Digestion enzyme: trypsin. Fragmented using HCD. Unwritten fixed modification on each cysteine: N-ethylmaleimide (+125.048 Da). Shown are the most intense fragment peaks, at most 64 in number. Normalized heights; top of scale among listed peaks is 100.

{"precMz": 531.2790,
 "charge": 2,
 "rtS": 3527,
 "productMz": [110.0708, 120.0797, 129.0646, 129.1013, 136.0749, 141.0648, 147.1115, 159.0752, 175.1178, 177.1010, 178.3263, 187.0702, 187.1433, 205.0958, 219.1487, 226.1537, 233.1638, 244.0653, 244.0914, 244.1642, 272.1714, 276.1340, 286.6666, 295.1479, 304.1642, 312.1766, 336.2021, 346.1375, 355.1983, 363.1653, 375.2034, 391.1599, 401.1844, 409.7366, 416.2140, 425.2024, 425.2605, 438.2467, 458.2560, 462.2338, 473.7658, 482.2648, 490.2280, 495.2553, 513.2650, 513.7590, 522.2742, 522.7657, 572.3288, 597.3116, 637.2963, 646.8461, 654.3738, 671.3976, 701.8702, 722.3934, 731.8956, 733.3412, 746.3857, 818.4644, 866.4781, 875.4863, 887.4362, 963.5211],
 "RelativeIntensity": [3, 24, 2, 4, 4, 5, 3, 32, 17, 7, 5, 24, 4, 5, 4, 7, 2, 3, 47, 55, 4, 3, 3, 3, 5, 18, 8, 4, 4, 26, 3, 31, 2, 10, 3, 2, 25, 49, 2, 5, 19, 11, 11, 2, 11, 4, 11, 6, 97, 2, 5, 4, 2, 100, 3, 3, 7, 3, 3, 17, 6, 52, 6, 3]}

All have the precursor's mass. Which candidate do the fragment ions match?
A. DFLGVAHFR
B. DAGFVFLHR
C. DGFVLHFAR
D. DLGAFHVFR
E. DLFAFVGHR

B
b and y ions matched in the spectrum: 3 for A, 18 for B, 3 for C, 3 for D and 4 for E.

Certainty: very strong
Marked peaks:
110.07  immonium H
120.08  immonium F
129.06  internal AG
159.08  a(2)
175.12  y(1)
177.10  internal GF-CO
187.07  b(2)
205.10  internal GF
244.09  b(3)
276.13  internal AGF
286.67  y(4)²⁺
295.15  y(2)-NH3
304.16  internal GFV
312.18  y(2)
336.20  y(5)²⁺
363.17  a(4)
375.20  internal AGFV
391.16  b(4)
409.74  y(6)²⁺
425.26  y(3)
438.25  y(7)²⁺
462.23  a(5)
473.77  y(8)²⁺
490.23  b(5)
522.27  parent-H2O²⁺
522.77  parent-NH3²⁺
572.33  y(4)
637.30  b(6)
654.37  y(5)-NH3
671.40  y(5)
818.46  y(6)
875.49  y(7)
887.44  b(8)